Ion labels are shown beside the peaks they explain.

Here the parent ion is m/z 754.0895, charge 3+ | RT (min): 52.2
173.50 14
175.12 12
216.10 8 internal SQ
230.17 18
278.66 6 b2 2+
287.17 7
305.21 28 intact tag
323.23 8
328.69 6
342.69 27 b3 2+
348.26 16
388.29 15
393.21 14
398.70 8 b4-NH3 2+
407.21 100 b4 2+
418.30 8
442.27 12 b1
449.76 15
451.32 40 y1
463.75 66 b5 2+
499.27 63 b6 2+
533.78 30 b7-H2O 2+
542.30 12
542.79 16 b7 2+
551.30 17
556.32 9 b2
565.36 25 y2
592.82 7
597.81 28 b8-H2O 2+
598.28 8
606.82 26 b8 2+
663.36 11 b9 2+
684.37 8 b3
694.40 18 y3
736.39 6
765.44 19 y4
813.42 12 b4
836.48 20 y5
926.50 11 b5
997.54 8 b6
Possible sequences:
- (tmtpro)-HNQELASQLVAAENK(tmtpro) (confidence 99%)
Calculated monoisotopic mass: 2259.2468 Da | Precursor mass error: -0.1 ppm | Cleavages seen: 14 of 14 | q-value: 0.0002 | Protein's organism: Rattus norvegicus | Stretches of unproven order: none

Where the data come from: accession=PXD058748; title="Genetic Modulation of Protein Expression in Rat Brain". The sample was sourced from Rattus norvegicus. Digestion: trypsin. Fragment spectra were generated by HCD and measured on Orbitrap Fusion.